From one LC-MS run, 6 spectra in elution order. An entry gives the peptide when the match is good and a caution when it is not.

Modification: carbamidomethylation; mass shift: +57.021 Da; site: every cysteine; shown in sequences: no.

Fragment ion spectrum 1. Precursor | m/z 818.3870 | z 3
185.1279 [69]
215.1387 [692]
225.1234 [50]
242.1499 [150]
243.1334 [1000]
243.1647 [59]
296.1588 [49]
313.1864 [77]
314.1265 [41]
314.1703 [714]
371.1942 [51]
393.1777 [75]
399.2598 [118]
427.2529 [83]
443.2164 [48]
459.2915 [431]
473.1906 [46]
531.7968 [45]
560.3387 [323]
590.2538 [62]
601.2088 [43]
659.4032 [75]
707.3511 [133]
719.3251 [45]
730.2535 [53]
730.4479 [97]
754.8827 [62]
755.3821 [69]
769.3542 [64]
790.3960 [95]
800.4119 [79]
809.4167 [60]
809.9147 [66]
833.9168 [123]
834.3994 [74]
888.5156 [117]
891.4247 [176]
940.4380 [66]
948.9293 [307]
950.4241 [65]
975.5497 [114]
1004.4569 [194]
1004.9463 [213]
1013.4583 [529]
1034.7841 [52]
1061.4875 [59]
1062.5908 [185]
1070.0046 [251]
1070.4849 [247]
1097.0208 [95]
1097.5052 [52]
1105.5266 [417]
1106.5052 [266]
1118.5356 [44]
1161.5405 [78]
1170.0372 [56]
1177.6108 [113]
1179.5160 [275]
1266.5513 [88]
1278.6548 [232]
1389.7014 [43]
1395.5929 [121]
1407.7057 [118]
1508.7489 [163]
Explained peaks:
459.29	y4
560.34	y5
659.40	y6
730.45	y7
888.52	y9
975.55	y10
1062.59	y11
531.80	y11^2+
1177.61	y12
1278.65	y13
1407.71	y14
1508.75	y15
754.88	y15^2+
790.40	y16^2+
833.92	y17^2+
891.42	y18^2+
948.93	y19^2+
1013.46	y20^2+
1070.00	y21^2+
1105.53	y22^2+
1170.04	y23^2+
243.13	b2
314.17	b3
427.25	b4
1389.70	y14-H2O
940.44	y19-NH3^2+
1004.46	y20-H2O^2+
1004.95	y20-NH3^2+
1061.49	y21-NH3^2+
1097.02	y22-NH3^2+
1161.54	y23-NH3^2+
225.12	b2-H2O
296.16	b3-H2O
215.14	a2
399.26	a4
185.13	internal AI
313.19	internal PSK
443.22	internal EAIE
473.19	internal IEDD
755.38	y15^2+ isotope
Interpretation: LEAIEDDSATETDSSASAVTPSKK via the M+1 peak
Certainty: near certain, 99%
Other possibilities: nothing close

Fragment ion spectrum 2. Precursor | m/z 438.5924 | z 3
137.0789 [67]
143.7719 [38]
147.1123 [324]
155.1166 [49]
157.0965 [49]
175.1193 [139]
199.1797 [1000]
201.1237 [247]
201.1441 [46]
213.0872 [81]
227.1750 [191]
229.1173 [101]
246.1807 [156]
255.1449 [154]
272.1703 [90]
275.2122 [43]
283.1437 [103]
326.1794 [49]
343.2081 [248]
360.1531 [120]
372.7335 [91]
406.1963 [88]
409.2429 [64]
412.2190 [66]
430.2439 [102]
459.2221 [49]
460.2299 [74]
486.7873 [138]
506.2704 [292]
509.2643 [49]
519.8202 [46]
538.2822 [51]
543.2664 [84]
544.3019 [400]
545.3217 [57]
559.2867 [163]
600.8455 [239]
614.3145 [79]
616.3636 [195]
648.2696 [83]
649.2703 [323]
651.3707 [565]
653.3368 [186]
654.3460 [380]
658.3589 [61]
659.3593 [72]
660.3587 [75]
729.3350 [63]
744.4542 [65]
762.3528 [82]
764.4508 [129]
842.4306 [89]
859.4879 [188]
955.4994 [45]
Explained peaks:
147.11	y1
246.18	y2
545.32	y5
616.36	y6
744.45	y7
372.73	y7^2+
859.49	y8
430.24	y8^2+
486.79	y9^2+
544.30	y10^2+
600.85	y11^2+
227.18	b2
955.50	b9
199.18	a2
Interpretation: LLDIDKADAIVK
Certainty: near certain, 99%
Other possibilities: nothing close

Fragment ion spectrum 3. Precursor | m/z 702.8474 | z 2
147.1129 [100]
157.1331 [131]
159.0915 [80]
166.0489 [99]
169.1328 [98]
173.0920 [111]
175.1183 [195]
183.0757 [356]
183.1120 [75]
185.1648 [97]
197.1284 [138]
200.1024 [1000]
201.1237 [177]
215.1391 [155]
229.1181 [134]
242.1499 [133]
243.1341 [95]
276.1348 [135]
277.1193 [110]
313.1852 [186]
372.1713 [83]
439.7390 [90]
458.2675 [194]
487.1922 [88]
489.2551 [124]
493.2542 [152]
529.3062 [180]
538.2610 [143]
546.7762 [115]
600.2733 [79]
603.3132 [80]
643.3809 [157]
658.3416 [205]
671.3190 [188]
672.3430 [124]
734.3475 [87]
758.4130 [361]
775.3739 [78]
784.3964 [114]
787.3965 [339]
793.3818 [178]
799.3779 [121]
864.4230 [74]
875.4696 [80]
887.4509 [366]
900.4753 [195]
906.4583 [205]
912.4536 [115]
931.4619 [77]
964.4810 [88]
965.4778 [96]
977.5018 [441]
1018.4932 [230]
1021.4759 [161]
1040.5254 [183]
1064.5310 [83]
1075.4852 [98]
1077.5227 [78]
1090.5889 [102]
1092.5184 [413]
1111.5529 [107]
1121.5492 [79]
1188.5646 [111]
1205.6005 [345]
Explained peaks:
672.34	y5
906.46	y7
1021.48	y8
1092.52	y9
1205.60	y10
603.31	y10^2+
200.10	b2
313.19	b3
1111.55	b10
276.13	y2-H2O
277.12	y2-NH3
1075.49	y9-NH3
1188.56	y10-NH3
183.08	b2-NH3
965.48	b9-H2O
487.19	internal DSFH
Interpretation: AQLADSFHLQQF
Certainty: near certain, 99%
Other possibilities: nothing close

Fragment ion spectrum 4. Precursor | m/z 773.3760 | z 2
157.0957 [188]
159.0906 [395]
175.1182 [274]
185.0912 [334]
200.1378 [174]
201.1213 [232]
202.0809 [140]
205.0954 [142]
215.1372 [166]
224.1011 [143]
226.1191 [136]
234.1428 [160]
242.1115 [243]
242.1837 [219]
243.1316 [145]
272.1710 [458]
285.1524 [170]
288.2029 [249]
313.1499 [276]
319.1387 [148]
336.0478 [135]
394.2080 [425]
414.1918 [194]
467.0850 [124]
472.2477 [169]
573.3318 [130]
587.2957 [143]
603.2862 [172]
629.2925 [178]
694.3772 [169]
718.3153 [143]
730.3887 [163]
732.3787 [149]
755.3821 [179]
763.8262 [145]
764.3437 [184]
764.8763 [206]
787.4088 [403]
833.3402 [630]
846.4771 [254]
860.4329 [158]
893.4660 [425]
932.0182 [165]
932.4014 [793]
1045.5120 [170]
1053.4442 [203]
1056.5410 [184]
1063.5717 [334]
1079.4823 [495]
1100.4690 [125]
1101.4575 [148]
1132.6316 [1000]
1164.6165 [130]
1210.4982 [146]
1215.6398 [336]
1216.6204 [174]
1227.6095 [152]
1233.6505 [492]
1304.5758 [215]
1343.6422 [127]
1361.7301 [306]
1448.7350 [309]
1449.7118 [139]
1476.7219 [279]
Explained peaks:
205.10	y1
319.14	y2
1304.58	y11
242.18	b2
1056.54	b9
1227.61	b11
764.88	prec-NH3^2+
159.09	immonium W
Interpretation: LKPGTMIEWGNNW
Certainty: toss-up, 40%
Other possibilities: something unlisted (toss-up, 60%)

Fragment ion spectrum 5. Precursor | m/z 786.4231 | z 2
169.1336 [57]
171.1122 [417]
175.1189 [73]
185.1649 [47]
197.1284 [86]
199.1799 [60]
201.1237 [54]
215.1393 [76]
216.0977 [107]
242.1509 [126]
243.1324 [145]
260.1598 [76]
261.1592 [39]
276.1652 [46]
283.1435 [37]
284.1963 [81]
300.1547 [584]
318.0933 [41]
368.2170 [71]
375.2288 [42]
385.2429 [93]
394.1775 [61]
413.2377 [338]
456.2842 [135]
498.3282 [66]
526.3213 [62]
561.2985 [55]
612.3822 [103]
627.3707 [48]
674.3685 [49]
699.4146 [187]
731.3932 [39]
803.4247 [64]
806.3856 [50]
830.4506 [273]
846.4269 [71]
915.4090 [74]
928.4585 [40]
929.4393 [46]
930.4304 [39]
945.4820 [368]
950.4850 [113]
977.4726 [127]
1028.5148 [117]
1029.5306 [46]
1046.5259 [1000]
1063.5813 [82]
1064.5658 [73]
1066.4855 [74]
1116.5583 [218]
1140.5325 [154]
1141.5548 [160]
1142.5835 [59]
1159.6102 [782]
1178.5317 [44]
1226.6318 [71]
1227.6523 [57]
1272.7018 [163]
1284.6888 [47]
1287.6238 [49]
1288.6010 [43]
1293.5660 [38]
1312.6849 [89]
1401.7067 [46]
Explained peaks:
260.16	y2
456.28	y4
612.38	y5
699.41	y6
830.45	y7
945.48	y8
1046.53	y9
1159.61	y10
1272.70	y11
171.11	b2
300.15	b3
413.24	b4
526.32	b5
627.37	b6
1116.56	b10
1312.68	b12
242.15	y2-H2O
243.13	y2-NH3
928.46	y8-NH3
1028.51	y9-H2O
1142.58	y10-NH3
385.24	a4
498.33	a5
1284.69	a12
169.13	internal PV-CO
197.13	internal PV
215.14	internal LT
Interpretation: GLEILTDMSRPVQL
Certainty: near certain, 99%
Other possibilities: nothing close

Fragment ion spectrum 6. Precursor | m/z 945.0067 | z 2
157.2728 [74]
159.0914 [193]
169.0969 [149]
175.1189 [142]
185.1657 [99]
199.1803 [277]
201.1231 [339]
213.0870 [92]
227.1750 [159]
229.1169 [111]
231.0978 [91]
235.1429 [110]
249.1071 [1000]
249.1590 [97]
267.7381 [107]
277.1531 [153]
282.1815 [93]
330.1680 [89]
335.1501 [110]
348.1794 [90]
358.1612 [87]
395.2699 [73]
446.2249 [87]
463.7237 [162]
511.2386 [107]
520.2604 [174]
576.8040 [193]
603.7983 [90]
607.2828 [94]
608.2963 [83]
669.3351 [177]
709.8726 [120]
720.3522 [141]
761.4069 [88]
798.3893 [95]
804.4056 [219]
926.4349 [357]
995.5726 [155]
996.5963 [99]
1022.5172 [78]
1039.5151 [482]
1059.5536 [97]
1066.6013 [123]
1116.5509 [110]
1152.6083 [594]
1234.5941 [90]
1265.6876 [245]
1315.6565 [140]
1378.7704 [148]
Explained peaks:
249.11	y2
348.18	y3
511.24	y4
227.18	b2
395.27	b4
1152.61	b10
1265.69	b11
1378.77	b12
231.10	y2-H2O
330.17	y3-H2O
199.18	a2
282.18	internal IPA
669.34	internal PALSNW
159.09	immonium W
Interpretation: IIPALSNWEQILYVTE
Certainty: very likely, 90%
Other possibilities: nothing close

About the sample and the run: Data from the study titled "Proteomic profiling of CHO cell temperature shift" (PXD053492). Sampled organism(s): Cricetulus griseus. The sample: strain: CHO-K1 (monoclonal antibody producing); material: cells; medium: SFM-II; treatment: temperature shift to 31 °C. The peptides come from proteins digested with trypsin. Fragmentation: HCD; instrument: Orbitrap Eclipse.